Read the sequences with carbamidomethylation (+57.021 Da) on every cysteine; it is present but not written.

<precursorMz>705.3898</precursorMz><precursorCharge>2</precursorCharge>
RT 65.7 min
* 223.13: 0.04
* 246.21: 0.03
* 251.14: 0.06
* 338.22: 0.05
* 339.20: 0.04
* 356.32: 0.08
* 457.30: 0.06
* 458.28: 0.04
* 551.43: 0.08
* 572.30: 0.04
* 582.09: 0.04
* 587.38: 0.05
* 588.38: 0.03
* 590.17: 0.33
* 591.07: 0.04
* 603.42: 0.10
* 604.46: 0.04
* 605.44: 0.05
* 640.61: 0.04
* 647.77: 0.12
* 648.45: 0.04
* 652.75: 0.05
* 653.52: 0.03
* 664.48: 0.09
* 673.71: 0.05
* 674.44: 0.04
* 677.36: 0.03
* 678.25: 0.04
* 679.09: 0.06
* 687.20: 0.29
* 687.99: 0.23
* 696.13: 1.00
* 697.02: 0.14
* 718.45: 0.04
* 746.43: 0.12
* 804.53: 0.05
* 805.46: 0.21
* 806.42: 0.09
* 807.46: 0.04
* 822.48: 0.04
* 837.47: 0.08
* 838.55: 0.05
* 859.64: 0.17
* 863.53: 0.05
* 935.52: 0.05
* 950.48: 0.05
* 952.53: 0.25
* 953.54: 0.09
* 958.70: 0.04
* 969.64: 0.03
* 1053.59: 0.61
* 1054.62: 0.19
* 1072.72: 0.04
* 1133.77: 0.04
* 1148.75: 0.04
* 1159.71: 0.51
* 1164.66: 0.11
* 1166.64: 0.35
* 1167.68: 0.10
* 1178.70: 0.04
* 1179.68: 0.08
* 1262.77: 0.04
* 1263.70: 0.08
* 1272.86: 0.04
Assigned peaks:
- 223.13: a2
- 246.21: y2
- 251.14: b2
- 338.22: b3
- 457.30: y4-H2O
- 551.43: b5
- 588.38: y5
- 664.48: b6
- 696.13: prec-H2O 2+
- 746.43: y7
- 804.53: b8-H2O
- 805.46: b8-NH3
- 806.42: b8-NH3 isotope
- 822.48: b8
- 859.64: y8
- 935.52: b9
- 958.70: y9
- 1072.72: y10
- 1159.71: y11
- 1164.66: b11
- 1263.70: b12
- 1272.86: y12
Top hit: HISNVLGTINDVK [99%]
Explained intensity: 42%; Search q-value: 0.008; Protein match: Probable cysteine desulfurase (csd, P63518); Taxon: Staphylococcus aureus; Order not fixed by the main ion series: G7-T8, N10-D11

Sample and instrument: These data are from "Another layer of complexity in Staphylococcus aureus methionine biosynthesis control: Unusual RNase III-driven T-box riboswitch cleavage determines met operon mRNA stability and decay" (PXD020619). Species of origin: Staphylococcus aureus subsp. aureus str. Newman. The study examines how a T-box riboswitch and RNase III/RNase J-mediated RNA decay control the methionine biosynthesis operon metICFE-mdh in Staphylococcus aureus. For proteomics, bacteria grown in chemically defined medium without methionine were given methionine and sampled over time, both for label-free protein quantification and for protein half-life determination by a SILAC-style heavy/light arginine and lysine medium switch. Protease for the digest: trypsin. Ion dissociation was performed by CID. MS2 resolution: low (0.5 m/z tolerance).